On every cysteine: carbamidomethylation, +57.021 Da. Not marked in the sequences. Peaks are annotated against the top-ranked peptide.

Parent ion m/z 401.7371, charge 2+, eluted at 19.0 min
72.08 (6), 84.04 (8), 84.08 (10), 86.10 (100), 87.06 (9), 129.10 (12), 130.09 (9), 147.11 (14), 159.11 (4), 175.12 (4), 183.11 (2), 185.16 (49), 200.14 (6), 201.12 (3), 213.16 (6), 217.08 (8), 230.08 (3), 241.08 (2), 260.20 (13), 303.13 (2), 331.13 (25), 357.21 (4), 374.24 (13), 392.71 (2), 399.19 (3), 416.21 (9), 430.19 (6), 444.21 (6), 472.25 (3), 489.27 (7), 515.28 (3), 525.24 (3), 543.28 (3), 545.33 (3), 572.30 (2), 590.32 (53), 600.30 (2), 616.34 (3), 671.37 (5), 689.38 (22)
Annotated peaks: 72.08 Imm-V, 84.08 Imm-K-NH3, 86.10 Imm-L/I, 87.06 Imm-N, 129.10 y1-H2O, 130.09 y1-NH3, 147.11 y1, 183.11 VT-H2O internal, 185.16 a2, 201.12 VT internal, 213.16 b2, 217.08 TD internal, 230.08 DN internal, 260.20 y2, 331.13 TDN internal, 357.21 y3-NH3, 374.24 y3, 430.19 VTDN internal, 444.21 TDNI internal, 489.27 y4, 515.28 a5, 543.28 b5, 572.30 y5-H2O, 590.32 y5, 671.37 y6-H2O, 689.38 y6
Call: IVTDNIK 90%; KEVDALK 5%
More than one sequence is compatible with the scan.
PTMs: none | Monoisotopic mass: 801.4596 Da | Share of listed intensity explained: 88% | Precursor neutral mass: 801.460 Da | Order taken from the database: none

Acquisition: This one is from Lathyrus oleraceus. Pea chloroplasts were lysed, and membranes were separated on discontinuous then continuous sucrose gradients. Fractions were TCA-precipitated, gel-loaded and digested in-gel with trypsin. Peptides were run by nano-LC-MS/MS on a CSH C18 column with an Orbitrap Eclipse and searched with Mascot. Cleavage enzyme: trypsin. Measurements were performed with Orbitrap Eclipse as the instrument.